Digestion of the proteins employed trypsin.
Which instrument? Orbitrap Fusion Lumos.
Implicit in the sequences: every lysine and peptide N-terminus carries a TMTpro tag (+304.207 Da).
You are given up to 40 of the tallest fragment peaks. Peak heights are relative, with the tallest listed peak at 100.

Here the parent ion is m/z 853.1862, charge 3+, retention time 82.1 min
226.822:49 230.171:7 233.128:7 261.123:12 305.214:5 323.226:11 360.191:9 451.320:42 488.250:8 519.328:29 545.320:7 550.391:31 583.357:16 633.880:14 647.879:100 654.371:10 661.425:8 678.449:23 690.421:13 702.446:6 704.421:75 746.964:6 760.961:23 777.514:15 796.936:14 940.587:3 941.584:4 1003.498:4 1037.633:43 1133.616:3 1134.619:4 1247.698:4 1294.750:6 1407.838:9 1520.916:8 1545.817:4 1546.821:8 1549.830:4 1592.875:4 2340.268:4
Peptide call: MKISPEILNLVPYK
Chance of being right: 30%
Close rivals: something else (prob. 70%)
Neutral mass: 2556.537 Da
Annotated peaks:
226.822 49 ?
230.171 7 ?
233.128 7 ?
261.123 12 ?
305.214 5 ?
323.226 11 ?
360.191 9 ?
451.320 42 y1
488.250 8 ?
519.328 29 ?
545.320 7 ?
550.391 31 ?
583.357 16 b5(2+)
633.880 14 ?
647.879 100 b6(2+)
654.371 10 ?
661.425 8 ?
678.449 23 ?
690.421 13 ?
702.446 6 ?
704.421 75 b7(2+)
746.964 6 ?
760.961 23 b8(2+)
777.514 15 ?
796.936 14 ?
940.587 3 ?
941.584 4 ?
1003.498 4 ?
1037.633 43 ?
1133.616 3 ?
1134.619 4 ?
1247.698 4 ?
1294.750 6 b6
1407.838 9 b7
1520.916 8 b8
1545.817 4 ?
1546.821 8 ?
1549.830 4 ?
1592.875 4 ?
2340.268 4 ?